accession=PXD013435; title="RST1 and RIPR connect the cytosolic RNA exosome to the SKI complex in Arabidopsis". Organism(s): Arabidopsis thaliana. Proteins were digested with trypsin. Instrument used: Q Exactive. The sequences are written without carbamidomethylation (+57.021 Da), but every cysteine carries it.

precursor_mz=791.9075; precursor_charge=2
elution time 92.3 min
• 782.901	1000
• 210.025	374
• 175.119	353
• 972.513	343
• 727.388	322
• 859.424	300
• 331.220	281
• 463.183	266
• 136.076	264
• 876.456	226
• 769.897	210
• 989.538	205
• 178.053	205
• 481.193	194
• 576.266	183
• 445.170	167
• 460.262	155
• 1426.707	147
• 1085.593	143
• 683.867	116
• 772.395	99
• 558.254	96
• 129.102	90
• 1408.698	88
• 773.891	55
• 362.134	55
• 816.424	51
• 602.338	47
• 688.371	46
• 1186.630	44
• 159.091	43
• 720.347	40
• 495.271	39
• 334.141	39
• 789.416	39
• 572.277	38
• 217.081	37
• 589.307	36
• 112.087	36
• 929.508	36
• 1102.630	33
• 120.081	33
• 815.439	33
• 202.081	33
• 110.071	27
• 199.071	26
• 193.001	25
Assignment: ESYTILSTVEERR
Confidence in the match: very strong
PTMs: none
Mass error: +0.4 ppm
Intensity explained: 75%
Bond coverage: 12 of 12
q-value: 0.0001
Stretches of unproven order: none
Labelled peaks:
mz,ion
782.901,precursor-H2O++
175.119,y1
972.513,y8-NH3
727.388,y12++
859.424,y7-NH3
331.220,y2
463.183,b4-H2O
136.076,immonium Y
876.456,y7
989.538,y8
481.193,b4
576.266,b5-H2O
460.262,y3
1085.593,y9-NH3
683.867,y11++
772.395,y6-NH3
1408.698,b12
362.134,b3-H2O
602.338,y10++
688.371,y5
1186.630,y10-NH3
495.271,y8++
789.416,y6
572.277,y4-NH3
217.081,b2
589.307,y4
112.087,immonium R-NH3
1102.630,y9
199.071,b2-H2O